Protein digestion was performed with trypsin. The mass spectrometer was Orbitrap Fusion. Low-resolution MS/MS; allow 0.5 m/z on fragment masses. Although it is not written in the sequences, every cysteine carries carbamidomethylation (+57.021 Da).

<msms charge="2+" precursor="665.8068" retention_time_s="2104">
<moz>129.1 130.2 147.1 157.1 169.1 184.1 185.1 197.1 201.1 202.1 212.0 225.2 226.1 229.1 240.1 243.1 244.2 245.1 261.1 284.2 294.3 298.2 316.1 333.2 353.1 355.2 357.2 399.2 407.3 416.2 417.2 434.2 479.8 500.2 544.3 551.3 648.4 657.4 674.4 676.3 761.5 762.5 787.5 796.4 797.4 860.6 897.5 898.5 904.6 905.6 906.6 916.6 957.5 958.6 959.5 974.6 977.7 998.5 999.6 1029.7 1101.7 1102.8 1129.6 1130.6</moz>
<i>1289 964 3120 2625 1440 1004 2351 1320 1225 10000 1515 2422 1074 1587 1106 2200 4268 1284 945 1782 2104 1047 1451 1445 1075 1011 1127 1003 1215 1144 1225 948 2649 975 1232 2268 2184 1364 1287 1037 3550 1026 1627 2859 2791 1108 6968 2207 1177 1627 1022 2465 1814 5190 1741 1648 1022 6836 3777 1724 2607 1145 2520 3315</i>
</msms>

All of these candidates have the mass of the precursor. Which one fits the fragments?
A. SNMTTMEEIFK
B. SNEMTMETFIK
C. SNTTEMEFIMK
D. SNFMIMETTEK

A fits best. Matched b and y fragment ions: 11 for A, 4 for B, 4 for C and 4 for D.

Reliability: near certain
Peak identities:
m/z 129.1: y(1)-H2O
m/z 147.1: y(1)
m/z 184.1: b(2)-H2O
m/z 185.1: b(2)-NH3
m/z 202.1: b(2)
m/z 294.3: y(2)
m/z 316.1: b(3)-NH3
m/z 333.2: b(3)
m/z 407.3: y(3)
m/z 416.2: b(4)-H2O
m/z 417.2: b(4)-NH3
m/z 434.2: b(4)
m/z 796.4: y(6)
m/z 897.5: y(7)
m/z 898.5: y(7) M+1
m/z 998.5: y(8)
m/z 999.6: y(8) M+1
m/z 1129.6: y(9)